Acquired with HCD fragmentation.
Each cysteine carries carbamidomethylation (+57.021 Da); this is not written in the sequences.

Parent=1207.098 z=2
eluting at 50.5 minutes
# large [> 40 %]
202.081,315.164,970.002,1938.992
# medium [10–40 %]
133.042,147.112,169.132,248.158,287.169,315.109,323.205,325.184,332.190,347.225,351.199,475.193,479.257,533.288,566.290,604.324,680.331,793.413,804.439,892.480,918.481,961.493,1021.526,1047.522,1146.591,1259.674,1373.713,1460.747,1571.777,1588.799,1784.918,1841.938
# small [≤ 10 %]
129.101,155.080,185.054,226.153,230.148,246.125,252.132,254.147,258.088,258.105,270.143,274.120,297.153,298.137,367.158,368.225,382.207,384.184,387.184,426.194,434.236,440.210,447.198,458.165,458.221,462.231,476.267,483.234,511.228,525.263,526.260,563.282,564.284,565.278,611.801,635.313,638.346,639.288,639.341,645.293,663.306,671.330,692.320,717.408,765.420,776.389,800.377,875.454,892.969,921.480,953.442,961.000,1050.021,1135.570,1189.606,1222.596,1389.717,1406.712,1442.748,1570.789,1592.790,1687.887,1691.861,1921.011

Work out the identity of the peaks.
147.112: y1
248.158: y2
347.225: y3
476.267: y4
533.288: y5
604.324: y6
717.408: y7
804.439: y8
918.481: y9
1047.522: y10
1146.591: y11
1259.674: y12
1373.713: y13
1460.747: y14
1588.799: y15
1784.918: y17
892.969: y17²⁺
1841.938: y18
921.480: y18²⁺
1938.992: y19
970.002: y19²⁺
1050.021: y20²⁺
202.081: b2
315.164: b3
475.193: b4
953.442: b9
129.101: y1-H2O
230.148: y2-H2O
1442.748: y14-H2O
1570.789: y15-H2O
1571.777: y15-NH3
961.000: y19-H2O²⁺
961.493: y19-NH3²⁺
185.054: b2-NH3
297.153: b3-H2O
298.137: b3-NH3
458.165: b4-NH3
287.169: a3
447.198: a4
155.080: int(PG)
246.125: int(IC-CO)
252.132: int(PGP)
254.147: int(GPV)
258.088: int(CP)
258.105: int(AGE)
274.120: int(IC)
315.109: int(CPG)
325.184: int(PVQ)
351.199: int(PGPV)
382.207: int(GPVQ)
387.184: int(GEVT)
479.257: int(PGPVQ)
526.260: int(PVQSN)
566.290: int(PGPVQS)
639.341: int(PVQSNI)
133.042: imm(C(cam))

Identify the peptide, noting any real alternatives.
SNICPGPVQSNIVENSLAGEVTK
Match probability: 0.99

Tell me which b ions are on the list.
b2, b3, b4 and b9.

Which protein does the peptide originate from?
Dehydrogenase/reductase SDR family member 7 (DHRS7, Q9Y394), residues 230 to 252.

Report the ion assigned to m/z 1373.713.
Peak at m/z 1373.713, assigned y13: the last 13 residues (NIVENSLAGEVTK), charge 1+.